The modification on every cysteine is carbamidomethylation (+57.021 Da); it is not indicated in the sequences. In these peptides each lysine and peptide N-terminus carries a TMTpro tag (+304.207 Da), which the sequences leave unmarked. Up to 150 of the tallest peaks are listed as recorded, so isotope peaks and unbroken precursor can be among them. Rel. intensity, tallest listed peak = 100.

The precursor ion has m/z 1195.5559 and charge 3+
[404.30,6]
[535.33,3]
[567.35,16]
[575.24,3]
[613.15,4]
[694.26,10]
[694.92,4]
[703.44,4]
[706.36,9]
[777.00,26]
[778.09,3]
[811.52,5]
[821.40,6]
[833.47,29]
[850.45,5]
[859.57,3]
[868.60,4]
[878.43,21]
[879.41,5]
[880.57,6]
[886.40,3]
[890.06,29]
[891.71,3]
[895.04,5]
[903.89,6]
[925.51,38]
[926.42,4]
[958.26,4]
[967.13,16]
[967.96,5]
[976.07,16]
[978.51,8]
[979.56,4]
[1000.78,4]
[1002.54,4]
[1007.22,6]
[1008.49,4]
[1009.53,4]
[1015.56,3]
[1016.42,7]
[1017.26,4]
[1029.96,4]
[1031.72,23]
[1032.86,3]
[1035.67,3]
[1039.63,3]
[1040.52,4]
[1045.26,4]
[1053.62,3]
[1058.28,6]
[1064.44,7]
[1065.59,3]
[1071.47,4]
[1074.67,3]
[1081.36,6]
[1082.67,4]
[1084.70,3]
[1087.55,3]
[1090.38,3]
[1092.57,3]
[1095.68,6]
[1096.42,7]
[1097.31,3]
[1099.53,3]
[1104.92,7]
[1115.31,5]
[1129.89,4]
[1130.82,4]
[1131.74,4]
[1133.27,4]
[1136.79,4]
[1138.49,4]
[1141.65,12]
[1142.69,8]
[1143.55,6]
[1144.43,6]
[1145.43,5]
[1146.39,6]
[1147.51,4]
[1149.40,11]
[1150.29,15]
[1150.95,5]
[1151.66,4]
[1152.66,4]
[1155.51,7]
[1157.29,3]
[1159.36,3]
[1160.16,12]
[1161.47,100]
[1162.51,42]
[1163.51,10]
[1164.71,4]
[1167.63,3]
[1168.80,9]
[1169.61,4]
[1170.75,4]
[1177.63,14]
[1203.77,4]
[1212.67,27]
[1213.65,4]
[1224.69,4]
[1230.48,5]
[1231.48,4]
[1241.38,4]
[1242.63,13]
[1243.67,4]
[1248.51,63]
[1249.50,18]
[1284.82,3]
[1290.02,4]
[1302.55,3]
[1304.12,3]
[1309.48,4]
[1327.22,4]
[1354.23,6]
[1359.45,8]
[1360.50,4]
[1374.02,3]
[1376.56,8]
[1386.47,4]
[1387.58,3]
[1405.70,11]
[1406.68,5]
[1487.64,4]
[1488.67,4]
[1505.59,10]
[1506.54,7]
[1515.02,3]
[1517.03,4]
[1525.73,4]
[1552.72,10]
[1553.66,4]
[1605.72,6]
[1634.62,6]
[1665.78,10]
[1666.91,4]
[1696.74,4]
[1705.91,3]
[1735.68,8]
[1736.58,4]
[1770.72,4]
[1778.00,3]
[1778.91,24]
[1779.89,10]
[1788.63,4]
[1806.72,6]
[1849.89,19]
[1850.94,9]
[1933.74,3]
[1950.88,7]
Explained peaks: y4 = 535.33, y6 +GN = 706.36, y7 +D = 821.40, y8 +G = 878.43, y10 +GE = 1064.44, y11 +P = 1161.47, y12 +S = 1248.51, y13 +Q = 1376.56, y14 +E = 1505.59, y15 +E = 1634.62, y16 +T = 1735.68, y17 +A = 1806.72, y17 2+ = 903.89, y23 2+ = 1304.12, b1 +V = 404.30, b2 +Y = 567.35, b5 +PGE = 850.45, b6 +Q = 978.51, b7 +Y = 1141.65, b8 +T = 1242.63, b9 +Y = 1405.70, b10 +M(+15.99) = 1552.72, b10 2+ = 777.00, b11 +L = 1665.78, b12 +L = 1778.91, b12 2+ = 890.06, b13 +A = 1849.89, b13 2+ = 925.51, b14 2+ +T = 976.07, b18 2+ = 1212.67, y12-H2O = 1230.48, b14-H2O 2+ = 967.13, b15-H2O 2+ = 1031.72, b17-H2O 2+ = 1160.16, b11 2+ or b5-NH3 = 833.47, y8 iso1 = 879.41, b6 iso1 = 979.56, y10 iso1 = 1065.59, b7 iso1 = 1142.69, y11 iso1 = 1162.51, b8 iso1 = 1243.67, y12 iso1 = 1249.50, b9 iso1 = 1406.68, y14 iso1 = 1506.54, b10 iso1 = 1553.66, b11 iso1 = 1666.91, y16 iso1 = 1736.58, b12 iso1 = 1779.89, b13 iso1 = 1850.94
What it could be:
  VYPGEQYTYM(+15.99)LLATEEQSPGEGDGNCVTR: confident
Theoretical neutral mass: 3583.6408 Da
Error: +1.4 ppm
Matched intensity: 61%
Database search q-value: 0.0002
Stretches of unproven order: P3-E5, G20-E21, G24-N25, C26-R29

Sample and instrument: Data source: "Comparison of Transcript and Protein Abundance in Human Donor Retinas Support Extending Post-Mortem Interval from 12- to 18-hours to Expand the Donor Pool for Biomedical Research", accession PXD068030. Material from Homo sapiens was analysed. Sample details: material: retina (macular punch inferior to fovea); mixed in multiplex: post-mortem interval 12 h and 18 h, 7 donors; fraction: high pH fraction 21% acetonitrile. The peptides result from digestion with trypsin. Spectra were acquired by CID fragmentation; the instrument was Orbitrap Eclipse. Expect fragment mass errors of up to 0.5 m/z.